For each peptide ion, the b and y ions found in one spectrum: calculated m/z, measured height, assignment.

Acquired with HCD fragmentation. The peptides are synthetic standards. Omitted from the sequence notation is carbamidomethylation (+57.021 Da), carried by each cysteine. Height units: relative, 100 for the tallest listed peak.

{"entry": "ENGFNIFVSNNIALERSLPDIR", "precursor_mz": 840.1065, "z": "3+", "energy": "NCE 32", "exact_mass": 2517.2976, "mz": [175.119, 244.093, 288.203, 301.114, 428.754, 448.183, 500.283, 549.817, 562.226, 675.310, 698.899, 700.399, 755.920, 799.436, 848.971, 856.500, 922.505, 979.047, 1036.068, 1109.603, 1138.113], "abundance": [12, 4, 100, 7, 2, 1, 3, 2, 2, 2, 2, 2, 3, 29, 32, 2, 76, 21, 24, 5, 7], "ion": ["y1", "b2", "y2", "b3", "y7^2", "b4", "y4", "y9^2", "b5", "b6", "y12^2", "y6", "y13^2", "y14^2", "y15^2", "y7", "y16^2", "y17^2", "y18^2", "y19^2", "y20^2"]}

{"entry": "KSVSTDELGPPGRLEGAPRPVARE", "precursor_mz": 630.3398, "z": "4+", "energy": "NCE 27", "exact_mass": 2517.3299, "mz": [148.060, 476.770, 591.336, 634.350, 706.375, 735.385, 768.408, 797.419], "abundance": [8, 17, 17, 17, 17, 42, 42, 100], "ion": ["y1", "y9^2", "y17^3", "y18^3", "y20^3", "y21^3", "y22^3", "y23^3"]}

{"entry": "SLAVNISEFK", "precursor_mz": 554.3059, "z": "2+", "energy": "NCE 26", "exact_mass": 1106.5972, "mz": [147.113, 201.123, 272.160, 294.181, 371.229, 418.729, 423.224, 454.248, 485.272, 510.256, 510.790, 598.356, 623.340, 737.383, 836.451, 907.488], "abundance": [2, 50, 31, 6, 6, 1, 3, 5, 2, 13, 2, 2, 8, 45, 35, 100], "ion": ["y1", "b2", "b3", "y2", "b4", "y7^2", "y3", "y8^2", "b5", "y4", "y9^2", "b6", "y5", "y6", "y7", "y8"]}

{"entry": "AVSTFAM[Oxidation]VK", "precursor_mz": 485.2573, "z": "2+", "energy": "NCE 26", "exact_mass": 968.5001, "mz": [147.113, 171.113, 246.181, 258.145, 306.165, 393.217, 400.205, 464.254, 611.322, 712.370, 799.402], "abundance": [1, 32, 1, 5, 1, 2, 2, 11, 21, 14, 100], "ion": ["y1", "b2", "y2", "b3", "y5^2", "y3", "y7^2", "y4", "y5", "y6", "y7"]}

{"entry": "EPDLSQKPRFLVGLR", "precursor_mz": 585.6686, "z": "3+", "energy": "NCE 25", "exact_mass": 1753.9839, "mz": [175.119, 227.103, 345.224, 430.777, 444.293, 455.214, 479.303, 543.351, 557.377, 607.380, 650.896, 704.445, 707.438, 764.952, 790.943, 813.478], "abundance": [8, 2, 2, 2, 4, 1, 56, 27, 2, 36, 100, 3, 17, 33, 1, 3], "ion": ["y1", "b2", "y3", "y7^2", "y4", "b4", "y8^2", "y9^2", "y5", "y10^2", "y11^2", "y6", "y12^2", "y13^2", "b14^2", "y14^2"]}

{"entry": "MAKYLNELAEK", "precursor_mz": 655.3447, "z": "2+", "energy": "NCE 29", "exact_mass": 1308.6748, "mz": [147.113, 203.085, 276.155, 331.180, 347.193, 460.277, 494.243, 554.306, 589.319, 589.824, 607.327, 703.362, 816.446, 850.413, 963.497, 979.509, 1034.534, 1107.604, 1163.577, 1178.642], "abundance": [27, 11, 10, 14, 16, 9, 26, 74, 7, 29, 9, 28, 55, 7, 3, 100, 3, 22, 8, 12], "ion": ["y1", "b2", "y2", "b3", "y3", "y4", "b4", "y9^2", "y5", "y10^2", "b5", "y6", "y7", "b7", "b8", "y8", "b9", "y9", "b10", "y10"]}

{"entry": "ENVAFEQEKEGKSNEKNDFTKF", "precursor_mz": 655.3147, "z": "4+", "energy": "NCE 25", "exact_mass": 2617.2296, "mz": [166.086, 244.093, 294.181, 343.161, 542.297, 615.293, 643.650, 686.664, 707.852, 735.687, 759.366, 771.367, 772.373, 792.389, 818.391, 830.403], "abundance": [6, 18, 3, 6, 1, 3, 4, 28, 3, 69, 100, 3, 3, 33, 3, 4], "ion": ["y1", "b2", "y2", "b3", "y4", "y10^2", "y16^3", "y17^3", "y12^2", "y18^3", "y19^3", "y6", "y13^2", "y20^3", "b21^3", "y21^3"]}

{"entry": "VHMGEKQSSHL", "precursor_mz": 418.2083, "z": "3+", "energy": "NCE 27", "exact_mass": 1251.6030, "mz": [132.102, 237.135, 269.161, 286.145, 350.193, 356.193, 368.175, 405.700, 414.714, 425.197, 443.225, 492.732, 508.745, 554.239, 561.261, 571.283, 577.275, 682.334, 699.378, 828.421, 885.442, 1016.483], "abundance": [13, 69, 18, 6, 10, 7, 18, 5, 2, 8, 61, 2, 100, 37, 10, 22, 47, 8, 7, 1, 17, 2], "ion": ["y1", "b2", "y2", "y5^2", "y6^2", "y3", "b3", "b7^2", "y7^2", "b4", "y4", "b9^2", "y9^2", "b5", "b10^2", "y5", "y10^2", "b6", "y6", "y7", "y8", "y9"]}

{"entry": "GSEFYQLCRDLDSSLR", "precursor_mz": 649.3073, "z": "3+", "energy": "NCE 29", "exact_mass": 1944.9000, "mz": [145.061, 175.119, 274.103, 375.235, 421.172, 462.267, 481.257, 561.272, 577.294, 584.235, 617.814, 681.843, 690.378, 763.375, 805.405, 836.909, 901.431], "abundance": [10, 5, 11, 1, 4, 24, 9, 28, 13, 2, 39, 56, 5, 100, 4, 78, 27], "ion": ["b2", "y1", "b3", "y3", "b4", "y4", "y8^2", "y9^2", "y5", "b5", "y10^2", "y11^2", "y6", "y12^2", "y7", "y13^2", "y14^2"]}

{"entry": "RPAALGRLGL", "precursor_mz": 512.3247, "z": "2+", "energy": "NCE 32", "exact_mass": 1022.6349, "mz": [132.102, 189.123, 254.161, 255.163, 283.674, 302.207, 325.198, 361.725, 396.235, 418.267, 434.274, 446.777, 458.309, 509.319, 515.330], "abundance": [49, 72, 7, 3, 7, 15, 3, 100, 39, 11, 51, 69, 3, 56, 34], "ion": ["y1", "y2", "b2", "b5^2", "b6^2", "y3", "b3", "b7^2", "b4", "b8^2", "y9^2", "b9^2", "y4", "b5", "y5"]}